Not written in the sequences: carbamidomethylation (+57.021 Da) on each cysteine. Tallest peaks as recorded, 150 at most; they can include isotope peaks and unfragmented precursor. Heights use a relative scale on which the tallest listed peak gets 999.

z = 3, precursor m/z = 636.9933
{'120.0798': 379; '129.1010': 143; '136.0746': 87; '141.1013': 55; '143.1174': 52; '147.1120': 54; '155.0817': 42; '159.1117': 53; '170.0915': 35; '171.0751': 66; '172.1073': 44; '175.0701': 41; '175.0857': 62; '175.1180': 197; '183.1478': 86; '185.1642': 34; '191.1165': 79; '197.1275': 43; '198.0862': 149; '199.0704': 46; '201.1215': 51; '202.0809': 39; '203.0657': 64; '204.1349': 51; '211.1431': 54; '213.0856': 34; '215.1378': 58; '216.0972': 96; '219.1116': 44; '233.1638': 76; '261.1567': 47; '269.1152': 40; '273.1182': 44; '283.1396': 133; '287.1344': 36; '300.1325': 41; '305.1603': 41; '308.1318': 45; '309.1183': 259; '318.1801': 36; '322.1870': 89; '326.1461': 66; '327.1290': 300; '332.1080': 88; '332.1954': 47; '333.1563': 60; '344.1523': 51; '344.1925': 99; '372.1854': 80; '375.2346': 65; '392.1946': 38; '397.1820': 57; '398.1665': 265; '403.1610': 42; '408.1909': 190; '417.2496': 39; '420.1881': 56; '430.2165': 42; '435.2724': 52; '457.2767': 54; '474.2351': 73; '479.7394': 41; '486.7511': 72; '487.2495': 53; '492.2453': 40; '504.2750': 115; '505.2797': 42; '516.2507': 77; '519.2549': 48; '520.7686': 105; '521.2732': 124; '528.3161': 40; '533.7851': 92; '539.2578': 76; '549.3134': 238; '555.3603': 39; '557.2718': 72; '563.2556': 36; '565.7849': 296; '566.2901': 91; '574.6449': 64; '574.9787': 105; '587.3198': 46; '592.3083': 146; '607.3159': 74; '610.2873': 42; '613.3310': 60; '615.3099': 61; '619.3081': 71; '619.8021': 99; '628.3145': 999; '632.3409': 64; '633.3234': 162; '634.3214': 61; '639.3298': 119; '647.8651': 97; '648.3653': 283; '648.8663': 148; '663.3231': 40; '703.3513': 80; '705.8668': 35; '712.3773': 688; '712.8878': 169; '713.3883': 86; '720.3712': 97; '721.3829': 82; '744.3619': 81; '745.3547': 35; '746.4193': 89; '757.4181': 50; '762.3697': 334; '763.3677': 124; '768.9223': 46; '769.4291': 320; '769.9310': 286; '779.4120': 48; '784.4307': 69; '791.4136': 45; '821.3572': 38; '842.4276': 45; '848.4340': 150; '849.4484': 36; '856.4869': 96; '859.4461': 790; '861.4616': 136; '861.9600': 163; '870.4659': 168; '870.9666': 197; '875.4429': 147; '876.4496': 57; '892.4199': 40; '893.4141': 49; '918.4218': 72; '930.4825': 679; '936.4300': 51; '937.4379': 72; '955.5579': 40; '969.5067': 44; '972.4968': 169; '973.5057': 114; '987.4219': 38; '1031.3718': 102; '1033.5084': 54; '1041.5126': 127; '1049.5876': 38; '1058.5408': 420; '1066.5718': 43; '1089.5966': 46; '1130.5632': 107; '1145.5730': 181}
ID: VSNAFLFPGQGAQAIGM(ox)GK
Conf.: almost certain, 99%
Modified residues: oxidation on M17; Chemical formula: C85H133N23O25S; Error: +0.9 ppm; Backbone bonds with an ion: 13 of 18; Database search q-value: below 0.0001; From protein: Malonyl-CoA:ACP transacylase (MAT) domain-containing protein (KIW84_054376, A0A9D4WU58); Organism: Pisum sativum; Observed mass: 1907.958 Da
Peak annotations: imm(F) 120.08 | y1-H2O 129.10 | y1 147.11 | a2 159.11 | y2 204.13 | internal SNA 273.12 | b3-H2O 283.14 | internal AFL 332.20 | y3-H2O 333.16 | a4 344.19 | b4 372.19 | y4 408.19 | internal SNAF 420.19 | y5-CH4SO 457.28 | internal FLFP 505.28 | b5 519.25 | y5 521.27 | y6-CH4SO 528.32 | y12-CH4SO++ 533.79 | internal PGQGAQ 539.26 | y12-NH3++ 557.27 | y12++ 565.78 | y12++ M+1 566.29 | y6 592.31 | y13-CH4SO++ 607.32 | b6-NH3 615.31 | b6 632.34 | y13++ 639.33 | y7-NH3 703.35 | y7 720.37 | b7-NH3 762.37 | b7-NH3 M+1 763.37 | b7 779.41 | y9-CH4SO 784.43 | y8 791.41 | y9 848.43 | b8-NH3 859.45 | y11-CH4SO 969.51 | y11 1033.51 | y12 1130.56
Probable co-eluting peptide: QSQAFYNLFR, charge 2, m/z 637.32; its peaks: y1 175.12 | b2 216.10 | y2 322.19 | y3 435.27 | y4 549.31 | y5 712.38 | y7 930.48 | y8 1058.54 | y9 1145.57

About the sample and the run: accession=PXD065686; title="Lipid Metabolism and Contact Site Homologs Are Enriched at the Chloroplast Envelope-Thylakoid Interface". This one is from Lathyrus oleraceus. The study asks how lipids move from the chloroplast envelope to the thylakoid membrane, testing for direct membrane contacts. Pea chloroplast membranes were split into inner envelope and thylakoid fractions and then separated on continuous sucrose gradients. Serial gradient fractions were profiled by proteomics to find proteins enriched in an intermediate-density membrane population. Proteolytic enzyme: trypsin. The peptides were measured on Orbitrap Eclipse.